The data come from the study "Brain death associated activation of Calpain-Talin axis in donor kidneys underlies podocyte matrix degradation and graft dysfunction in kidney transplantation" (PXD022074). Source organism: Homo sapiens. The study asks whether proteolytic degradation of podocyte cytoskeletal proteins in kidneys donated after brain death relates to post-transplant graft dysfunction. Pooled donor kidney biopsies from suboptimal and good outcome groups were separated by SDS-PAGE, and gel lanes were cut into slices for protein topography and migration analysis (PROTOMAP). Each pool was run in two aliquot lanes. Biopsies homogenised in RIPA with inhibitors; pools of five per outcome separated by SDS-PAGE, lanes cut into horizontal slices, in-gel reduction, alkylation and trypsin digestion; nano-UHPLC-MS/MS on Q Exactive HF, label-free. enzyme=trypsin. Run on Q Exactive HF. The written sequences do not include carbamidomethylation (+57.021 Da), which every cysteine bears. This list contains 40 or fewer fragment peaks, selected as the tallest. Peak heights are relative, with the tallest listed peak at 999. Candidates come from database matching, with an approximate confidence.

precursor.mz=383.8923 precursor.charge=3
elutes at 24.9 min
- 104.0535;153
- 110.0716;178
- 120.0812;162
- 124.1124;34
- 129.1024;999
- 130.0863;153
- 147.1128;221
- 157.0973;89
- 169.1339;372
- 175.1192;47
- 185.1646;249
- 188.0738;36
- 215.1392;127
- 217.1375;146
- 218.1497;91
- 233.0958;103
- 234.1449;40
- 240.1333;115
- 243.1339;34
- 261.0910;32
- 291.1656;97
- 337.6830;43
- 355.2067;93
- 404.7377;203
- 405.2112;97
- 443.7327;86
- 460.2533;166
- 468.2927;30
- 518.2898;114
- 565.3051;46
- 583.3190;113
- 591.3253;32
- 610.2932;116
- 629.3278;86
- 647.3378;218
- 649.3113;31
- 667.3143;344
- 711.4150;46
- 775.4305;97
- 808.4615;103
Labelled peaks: 147.1128 (y1 +K), 218.1497 (y2 +A), 355.2067 (y3 +H), 468.2927 (y4 +I), 583.3190 (y5 +D), 711.4150 (y6 +K), 808.4615 (y7 +P), 404.7377 (y7++), 129.1024 (y1-H2O), 130.0863 (y1-NH3), 565.3051 (y5-H2O), 460.2533 (y8-H2O++), 185.1646 (a2), 591.3253 (internal PKDIH), 110.0716 (immonium H)
Top hit: VIEPKDIHAK
Certainty: 0.99
Close rivals: none close
Modified residues: none
Precursor error: -0.2 ppm
Explained intensity: 49%
Cleavages seen: 7 of 9
From protein: Methanethiol oxidase (SELENBP1, Q13228)
Position in protein: 121-130
Neutral mass: 1148.655 Da
Residues the ladder does not order: V1-E3